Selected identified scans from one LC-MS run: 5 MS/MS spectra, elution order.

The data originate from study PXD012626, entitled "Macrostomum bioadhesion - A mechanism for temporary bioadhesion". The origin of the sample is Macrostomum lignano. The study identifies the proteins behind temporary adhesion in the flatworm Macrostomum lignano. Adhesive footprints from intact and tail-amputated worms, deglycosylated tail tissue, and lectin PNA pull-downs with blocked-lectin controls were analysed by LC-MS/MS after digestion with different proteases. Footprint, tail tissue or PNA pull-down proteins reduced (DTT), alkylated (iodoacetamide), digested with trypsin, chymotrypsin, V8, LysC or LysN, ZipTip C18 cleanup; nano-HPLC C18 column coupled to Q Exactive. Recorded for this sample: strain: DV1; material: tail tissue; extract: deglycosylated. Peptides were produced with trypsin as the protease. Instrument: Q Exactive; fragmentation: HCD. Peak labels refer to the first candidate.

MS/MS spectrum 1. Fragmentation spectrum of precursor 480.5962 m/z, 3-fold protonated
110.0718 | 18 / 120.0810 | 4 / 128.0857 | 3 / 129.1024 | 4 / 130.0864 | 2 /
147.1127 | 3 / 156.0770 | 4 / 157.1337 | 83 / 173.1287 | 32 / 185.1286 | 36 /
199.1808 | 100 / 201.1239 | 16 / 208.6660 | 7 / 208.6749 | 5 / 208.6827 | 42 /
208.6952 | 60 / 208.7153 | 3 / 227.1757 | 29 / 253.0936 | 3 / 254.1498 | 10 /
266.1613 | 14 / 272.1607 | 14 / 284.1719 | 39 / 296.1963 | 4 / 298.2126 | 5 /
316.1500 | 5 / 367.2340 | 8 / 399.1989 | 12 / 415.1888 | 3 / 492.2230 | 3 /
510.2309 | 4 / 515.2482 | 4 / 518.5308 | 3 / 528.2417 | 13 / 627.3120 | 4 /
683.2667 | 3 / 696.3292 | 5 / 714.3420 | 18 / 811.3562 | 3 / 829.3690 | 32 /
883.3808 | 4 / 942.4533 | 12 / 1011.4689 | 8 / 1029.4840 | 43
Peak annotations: 110.0718 [imm(H)] | 129.1024 [y1-H2O] | 130.0864 [y1-NH3] | 147.1127 [y1] | 157.1337 [internal IA-CO] | 173.1287 [internal IS-CO] | 185.1286 [internal IA] | 199.1808 [a2] | 201.1239 [internal IS] | 227.1757 [b2] | 253.0936 [internal DH] | 254.1498 [internal AIS-H2O] | 266.1613 [y2-H2O] | 272.1607 [internal AIS] | 284.1719 [y2] | 298.2126 [b3] | 316.1500 [internal SLD] | 399.1989 [y3] | 415.1888 [y7²⁺] | 510.2309 [y4-H2O] | 515.2482 [y9²⁺] | 528.2417 [y4] | 627.3120 [y5] | 696.3292 [y6-H2O] | 714.3420 [y6] | 811.3562 [y7-H2O] | 829.3690 [y7] | 942.4533 [y8] | 1011.4689 [y9-H2O] | 1029.4840 [y9]
Suggested sequence: LIAISLDSVEDHK, 99%
PTMs: none; Theoretical neutral mass: 1438.7668 Da; Precursor error: +0.0 ppm; Cleavages seen: 11 of 12; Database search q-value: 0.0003; Order not shown by the fragments: none

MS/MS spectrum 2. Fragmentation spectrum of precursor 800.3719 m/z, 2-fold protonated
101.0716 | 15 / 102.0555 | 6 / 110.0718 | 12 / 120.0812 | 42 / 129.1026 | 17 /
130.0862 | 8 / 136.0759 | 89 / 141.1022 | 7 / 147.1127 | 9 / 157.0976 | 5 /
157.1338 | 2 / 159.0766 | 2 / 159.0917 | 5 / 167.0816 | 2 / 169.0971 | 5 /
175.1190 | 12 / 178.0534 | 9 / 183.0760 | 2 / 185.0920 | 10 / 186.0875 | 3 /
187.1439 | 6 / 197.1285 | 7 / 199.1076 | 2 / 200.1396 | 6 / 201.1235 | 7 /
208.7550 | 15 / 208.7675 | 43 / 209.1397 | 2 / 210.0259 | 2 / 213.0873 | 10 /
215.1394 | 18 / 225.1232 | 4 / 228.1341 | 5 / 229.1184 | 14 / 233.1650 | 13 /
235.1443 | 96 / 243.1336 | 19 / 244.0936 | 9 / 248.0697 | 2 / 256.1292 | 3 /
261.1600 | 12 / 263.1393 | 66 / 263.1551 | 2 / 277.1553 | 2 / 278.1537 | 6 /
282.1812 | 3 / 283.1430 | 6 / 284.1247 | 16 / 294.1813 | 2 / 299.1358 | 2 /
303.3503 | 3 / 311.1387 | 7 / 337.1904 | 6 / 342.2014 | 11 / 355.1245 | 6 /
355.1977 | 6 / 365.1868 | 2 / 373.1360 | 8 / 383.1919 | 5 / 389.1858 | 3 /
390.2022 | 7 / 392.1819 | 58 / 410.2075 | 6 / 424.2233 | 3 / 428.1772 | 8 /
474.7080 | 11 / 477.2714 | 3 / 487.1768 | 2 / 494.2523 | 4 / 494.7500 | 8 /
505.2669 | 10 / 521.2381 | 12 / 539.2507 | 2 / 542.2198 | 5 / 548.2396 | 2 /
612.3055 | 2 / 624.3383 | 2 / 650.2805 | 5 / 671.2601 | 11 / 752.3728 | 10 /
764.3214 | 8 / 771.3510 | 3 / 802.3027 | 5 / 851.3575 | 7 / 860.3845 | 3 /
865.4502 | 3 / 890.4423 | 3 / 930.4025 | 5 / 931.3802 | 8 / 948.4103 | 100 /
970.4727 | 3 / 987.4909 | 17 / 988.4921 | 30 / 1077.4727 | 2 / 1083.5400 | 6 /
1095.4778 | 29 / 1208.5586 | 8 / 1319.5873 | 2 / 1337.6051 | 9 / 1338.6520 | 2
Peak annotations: 102.0555 [imm(E)] | 120.0812 [imm(F)] | 129.1026 [y1-H2O] | 130.0862 [y1-NH3] | 136.0759 [imm(Y)] | 147.1127 [y1] | 157.0976 [internal PS-CO] | 167.0816 [internal PS-H2O] | 185.0920 [internal PS] | 201.1235 [internal VE-CO] | 215.1394 [internal EL-CO] | 225.1232 [internal EL-H2O] | 229.1184 [internal VE] | 233.1650 [internal LF-CO] | 235.1443 [a2] | 243.1336 [internal EL] | 244.0936 [internal NE] | 261.1600 [internal LF] | 263.1393 [b2] | 278.1537 [y2] | 299.1358 [internal PSN] | 342.2014 [internal VEL] | 355.1245 [internal ENE-H2O] | 373.1360 [internal ENE] | 389.1858 [y3-H2O] | 390.2022 [internal ELF] | 392.1819 [b3] | 428.1772 [internal PSNE] | 474.7080 [y8²⁺] | 477.2714 [a4] | 487.1768 [internal NENE] | 505.2669 [b4] | 521.2381 [y4] | 542.2198 [internal PSNEN] | 548.2396 [y9²⁺] | 650.2805 [y5] | 671.2601 [internal PSNENE] | 764.3214 [y6] | 851.3575 [y7] | 930.4025 [y8-H2O] | 931.3802 [y8-NH3] | 948.4103 [y8] | 1077.4727 [y9-H2O] | 1095.4778 [y9] | 1208.5586 [y10] | 1319.5873 [y11-H2O] | 1337.6051 [y11]
Suggested sequence: YVELFPSNENEMK, 99%
PTMs: none; Theoretical neutral mass: 1598.7287 Da; Precursor error: +0.4 ppm; Cleavages seen: 10 of 12; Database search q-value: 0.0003; Order not shown by the fragments: Y1-V2, N10-E11

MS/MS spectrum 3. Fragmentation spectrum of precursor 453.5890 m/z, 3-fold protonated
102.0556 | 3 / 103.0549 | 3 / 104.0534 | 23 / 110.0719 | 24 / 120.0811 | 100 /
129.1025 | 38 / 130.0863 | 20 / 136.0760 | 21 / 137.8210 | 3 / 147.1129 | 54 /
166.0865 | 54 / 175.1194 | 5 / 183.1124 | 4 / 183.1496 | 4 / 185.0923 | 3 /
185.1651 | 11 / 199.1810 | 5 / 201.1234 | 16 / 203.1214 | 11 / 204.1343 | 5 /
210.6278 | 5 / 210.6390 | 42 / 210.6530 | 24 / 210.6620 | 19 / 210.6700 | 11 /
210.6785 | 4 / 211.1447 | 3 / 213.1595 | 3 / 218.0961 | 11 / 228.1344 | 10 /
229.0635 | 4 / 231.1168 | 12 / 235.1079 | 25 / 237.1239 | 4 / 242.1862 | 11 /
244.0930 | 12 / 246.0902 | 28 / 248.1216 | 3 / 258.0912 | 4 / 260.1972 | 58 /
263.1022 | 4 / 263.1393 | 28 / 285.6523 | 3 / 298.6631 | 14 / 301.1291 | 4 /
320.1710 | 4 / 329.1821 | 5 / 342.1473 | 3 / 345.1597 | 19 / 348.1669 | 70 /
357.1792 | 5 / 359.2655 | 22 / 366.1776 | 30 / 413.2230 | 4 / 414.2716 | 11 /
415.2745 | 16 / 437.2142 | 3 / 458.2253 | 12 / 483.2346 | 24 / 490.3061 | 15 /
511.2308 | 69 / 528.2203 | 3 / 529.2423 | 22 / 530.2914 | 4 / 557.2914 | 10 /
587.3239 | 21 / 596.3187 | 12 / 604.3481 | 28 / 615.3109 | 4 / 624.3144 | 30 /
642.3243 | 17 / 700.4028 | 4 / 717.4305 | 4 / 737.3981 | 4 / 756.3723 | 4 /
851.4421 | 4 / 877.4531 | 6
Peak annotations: 102.0556 [a1] | 104.0534 [imm(M)] | 110.0719 [imm(H)] | 129.1025 [y1-H2O] | 130.0863 [y1-NH3] | 136.0760 [imm(Y)] | 147.1129 [y1] | 185.1651 [internal VL-CO] | 201.1234 [a2] | 203.1214 [internal MV-CO] | 213.1595 [internal VL] | 218.0961 [internal NM-CO] | 228.1344 [internal LN] | 231.1168 [internal MV] | 242.1862 [y2-H2O] | 246.0902 [internal NM] | 260.1972 [y2] | 301.1291 [internal HY] | 345.1597 [internal NMV] | 348.1669 [b3-H2O] | 359.2655 [y3] | 366.1776 [b3] | 490.3061 [y4] | 511.2308 [b4-H2O] | 529.2423 [b4] | 587.3239 [y5-NH3] | 604.3481 [y5] | 624.3144 [b5-H2O] | 642.3243 [b5] | 700.4028 [y6-NH3] | 717.4305 [y6] | 737.3981 [b6-H2O] | 851.4421 [b7-H2O]
Suggested sequence: EVHYLLNMVLK, 99%
PTMs: none; Theoretical neutral mass: 1357.7428 Da; Precursor error: +1.7 ppm; Cleavages seen: 8 of 10; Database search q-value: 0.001; Order not shown by the fragments: E1-H3

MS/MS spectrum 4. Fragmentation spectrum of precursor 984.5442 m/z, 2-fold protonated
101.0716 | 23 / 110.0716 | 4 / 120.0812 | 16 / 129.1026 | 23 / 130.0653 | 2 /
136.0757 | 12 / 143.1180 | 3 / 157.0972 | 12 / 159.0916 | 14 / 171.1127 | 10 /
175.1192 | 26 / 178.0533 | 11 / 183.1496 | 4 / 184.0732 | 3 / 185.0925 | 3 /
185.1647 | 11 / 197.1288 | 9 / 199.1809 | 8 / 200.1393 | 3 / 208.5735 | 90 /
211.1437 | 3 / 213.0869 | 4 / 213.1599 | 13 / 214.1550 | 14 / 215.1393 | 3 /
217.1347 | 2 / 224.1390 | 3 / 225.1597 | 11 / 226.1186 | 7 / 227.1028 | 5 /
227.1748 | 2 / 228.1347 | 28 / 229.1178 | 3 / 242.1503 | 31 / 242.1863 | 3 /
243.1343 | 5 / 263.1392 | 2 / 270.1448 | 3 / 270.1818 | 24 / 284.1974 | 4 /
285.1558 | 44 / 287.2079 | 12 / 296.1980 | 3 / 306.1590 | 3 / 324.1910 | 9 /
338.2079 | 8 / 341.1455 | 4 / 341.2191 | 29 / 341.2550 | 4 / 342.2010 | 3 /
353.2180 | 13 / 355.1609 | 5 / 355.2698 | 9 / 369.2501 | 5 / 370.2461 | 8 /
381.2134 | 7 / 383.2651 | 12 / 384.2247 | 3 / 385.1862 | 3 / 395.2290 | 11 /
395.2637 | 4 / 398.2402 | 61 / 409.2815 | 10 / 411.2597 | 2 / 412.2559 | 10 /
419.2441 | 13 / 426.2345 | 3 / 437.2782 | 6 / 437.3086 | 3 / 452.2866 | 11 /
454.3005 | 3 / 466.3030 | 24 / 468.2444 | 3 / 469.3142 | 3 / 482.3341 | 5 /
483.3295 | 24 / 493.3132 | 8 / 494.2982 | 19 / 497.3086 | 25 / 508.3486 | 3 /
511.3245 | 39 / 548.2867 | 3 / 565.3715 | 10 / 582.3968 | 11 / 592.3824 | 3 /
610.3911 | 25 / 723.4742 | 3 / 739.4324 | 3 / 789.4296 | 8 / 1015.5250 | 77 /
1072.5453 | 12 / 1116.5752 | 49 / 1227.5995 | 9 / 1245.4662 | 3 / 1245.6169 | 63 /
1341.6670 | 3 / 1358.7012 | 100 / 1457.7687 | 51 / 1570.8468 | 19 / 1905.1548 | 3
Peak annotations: 101.0716 [imm(Q)] | 129.1026 [internal GV-CO] | 143.1180 [a2] | 157.0972 [internal GV] | 171.1127 [b2] | 175.1192 [y1] | 185.1647 [internal LV-CO] | 200.1393 [internal VQ-CO] | 213.1599 [internal LV] | 214.1550 [internal QL-CO] | 215.1393 [internal IE-CO] | 227.1028 [internal PE] | 228.1347 [internal VQ] | 242.1503 [internal QL] | 242.1863 [a3] | 243.1343 [internal IE] | 270.1818 [b3] | 285.1558 [internal GVQ] | 306.1590 [y2] | 324.1910 [internal VIE-H2O] | 341.2191 [internal VQL] | 342.2010 [internal VIE] | 355.1609 [internal PEQ] | 370.2461 [a4] | 381.2134 [b4-NH3] | 398.2402 [b4] | 419.2441 [y3] | 454.3005 [internal QLVI] | 468.2444 [internal PEQL] | 483.3295 [a5] | 493.3132 [b5-H2O] | 494.2982 [b5-NH3] | 511.3245 [b5] | 548.2867 [y4] | 582.3968 [a6] | 592.3824 [b6-H2O] | 610.3911 [b6] | 723.4742 [b7] | 789.4296 [y6] | 1015.5250 [y8] | 1116.5752 [y9] | 1227.5995 [y10-H2O] | 1245.6169 [y10] | 1341.6670 [y11-NH3] | 1358.7012 [y11] | 1457.7687 [y12] | 1570.8468 [y13]
Suggested sequence: LGVQLVIETPEQLELMR, 99%
PTMs: none; Theoretical neutral mass: 1967.0761 Da; Precursor error: -1.2 ppm; Cleavages seen: 13 of 16; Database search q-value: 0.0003; Order not shown by the fragments: L1-G2, P10-E11, Q12-L13

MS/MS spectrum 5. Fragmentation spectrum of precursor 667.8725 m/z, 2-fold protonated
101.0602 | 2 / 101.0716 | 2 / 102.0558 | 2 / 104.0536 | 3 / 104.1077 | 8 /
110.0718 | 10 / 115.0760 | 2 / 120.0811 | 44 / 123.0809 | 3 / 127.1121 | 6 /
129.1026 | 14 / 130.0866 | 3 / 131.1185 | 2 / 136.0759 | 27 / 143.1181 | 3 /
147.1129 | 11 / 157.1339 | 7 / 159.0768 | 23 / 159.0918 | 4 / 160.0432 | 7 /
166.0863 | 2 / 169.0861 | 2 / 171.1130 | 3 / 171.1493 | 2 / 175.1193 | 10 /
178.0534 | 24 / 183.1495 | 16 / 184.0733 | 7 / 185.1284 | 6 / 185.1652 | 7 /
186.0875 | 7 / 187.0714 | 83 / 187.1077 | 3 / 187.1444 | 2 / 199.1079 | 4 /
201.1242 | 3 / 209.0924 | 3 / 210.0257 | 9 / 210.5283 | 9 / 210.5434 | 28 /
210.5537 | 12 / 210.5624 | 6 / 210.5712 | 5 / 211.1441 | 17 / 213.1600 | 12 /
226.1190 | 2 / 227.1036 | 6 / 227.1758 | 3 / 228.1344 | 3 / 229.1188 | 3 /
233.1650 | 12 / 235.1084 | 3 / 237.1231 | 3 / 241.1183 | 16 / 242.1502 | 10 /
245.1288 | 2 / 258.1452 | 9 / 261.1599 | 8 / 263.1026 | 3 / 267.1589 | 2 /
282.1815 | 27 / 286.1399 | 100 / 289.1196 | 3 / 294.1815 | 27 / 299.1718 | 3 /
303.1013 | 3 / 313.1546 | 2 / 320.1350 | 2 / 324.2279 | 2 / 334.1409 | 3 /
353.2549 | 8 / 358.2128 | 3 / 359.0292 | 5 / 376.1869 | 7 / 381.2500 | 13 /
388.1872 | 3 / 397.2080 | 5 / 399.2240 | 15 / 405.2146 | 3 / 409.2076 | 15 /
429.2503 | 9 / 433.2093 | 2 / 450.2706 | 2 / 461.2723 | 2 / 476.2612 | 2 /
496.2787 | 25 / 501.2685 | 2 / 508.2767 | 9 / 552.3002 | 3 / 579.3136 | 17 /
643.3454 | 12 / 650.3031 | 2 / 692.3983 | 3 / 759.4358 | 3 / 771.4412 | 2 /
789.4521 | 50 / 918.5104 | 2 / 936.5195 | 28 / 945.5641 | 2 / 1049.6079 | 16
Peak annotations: 120.0811 [imm(F)] | 129.1026 [y1-H2O] | 130.0866 [y1-NH3] | 143.1181 [internal AV-CO] | 147.1129 [y1] | 157.1339 [internal LA-CO] | 159.0768 [a2] | 171.1130 [internal AV] | 183.1495 [internal PL-CO] | 185.1284 [internal LA] | 185.1652 [internal VL-CO] | 187.0714 [b2] | 211.1441 [internal PL] | 213.1600 [internal VL] | 233.1650 [internal LF-CO] | 235.1084 [internal DF-CO] | 245.1288 [internal FP] | 258.1452 [a3] | 261.1599 [internal LF] | 263.1026 [internal DF] | 282.1815 [internal PLA] | 286.1399 [b3] | 294.1815 [y2] | 358.2128 [internal LFP] | 381.2500 [internal PLAV] | 399.2240 [b4] | 409.2076 [y3] | 429.2503 [internal FPLA] | 433.2093 [internal AVDF] | 496.2787 [internal PLAVD] | 508.2767 [y4] | 579.3136 [y5] | 643.3454 [b6] | 692.3983 [y6] | 771.4412 [y7-H2O] | 789.4521 [y7] | 918.5104 [y8-H2O] | 936.5195 [y8] | 1049.6079 [y9]
Suggested sequence: DAVLFPLAVDFK, 99%
PTMs: none; Theoretical neutral mass: 1333.7282 Da; Precursor error: +1.7 ppm; Cleavages seen: 10 of 11; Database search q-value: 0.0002; Order not shown by the fragments: D1-A2